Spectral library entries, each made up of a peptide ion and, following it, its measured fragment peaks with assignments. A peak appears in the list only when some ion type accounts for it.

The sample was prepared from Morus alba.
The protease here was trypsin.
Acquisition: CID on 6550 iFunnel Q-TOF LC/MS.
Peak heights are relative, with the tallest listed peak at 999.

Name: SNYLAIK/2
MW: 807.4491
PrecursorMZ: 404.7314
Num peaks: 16
60.044 553 a1+
86.094 200 imm(L/I)
129.102 311 y1-H2O+
136.074 279 imm(Y)
147.112 929 y1+
174.087 441 a2+
202.082 999 b2+
260.195 91 y2+
331.233 452 y3+
348.194 110 int YLA
396.212 164 precursor-NH3++
444.318 200 y4+
461.196 300 b4-NH3+
532.235 200 b5-NH3+
607.377 661 y5+
721.428 103 y6+
Match confidence: near certain